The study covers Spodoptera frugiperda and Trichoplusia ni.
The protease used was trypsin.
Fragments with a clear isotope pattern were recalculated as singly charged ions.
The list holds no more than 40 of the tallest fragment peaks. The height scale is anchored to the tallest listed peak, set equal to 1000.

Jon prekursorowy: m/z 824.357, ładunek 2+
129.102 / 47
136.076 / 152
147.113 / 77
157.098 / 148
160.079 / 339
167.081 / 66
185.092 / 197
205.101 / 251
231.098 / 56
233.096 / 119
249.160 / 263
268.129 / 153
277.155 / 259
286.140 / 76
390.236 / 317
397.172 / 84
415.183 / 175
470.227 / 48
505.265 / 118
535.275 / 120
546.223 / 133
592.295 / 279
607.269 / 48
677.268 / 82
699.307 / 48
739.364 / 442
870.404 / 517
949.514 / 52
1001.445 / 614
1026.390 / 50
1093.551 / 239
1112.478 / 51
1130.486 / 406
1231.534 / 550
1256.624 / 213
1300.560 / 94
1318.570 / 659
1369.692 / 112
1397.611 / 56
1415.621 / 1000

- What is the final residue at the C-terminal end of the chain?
  Lysine, written K.

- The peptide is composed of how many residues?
  Peptide length = 15 residues.

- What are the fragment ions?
  147.11  y1 +K
390.24  y4 +GSV
505.27  y5 +D
592.30  y6 +S
739.36  y7 +F
870.40  y8 +M
1001.45  y9 +M
1130.49  y10 +E
1231.53  y11 +T
1318.57  y12 +S
1415.62  y13 +P
233.10  b2 +MT
129.10  y1-H2O
1112.48  y10-H2O
607.27  y11-H2O++
1300.56  y12-H2O
1397.61  y13-H2O
699.31  y13-H2O++
205.10  a2
157.10  internal PS-CO
167.08  internal PS-H2O
185.09  internal PS
231.10  internal TE
268.13  internal TPS-H2O
286.14  internal TPS
415.18  internal PSTE
546.22  internal PSTEM
677.27  internal PSTEMM

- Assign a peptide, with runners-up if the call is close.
    MTPSTEMMFSDGSVK	almost certain, 99%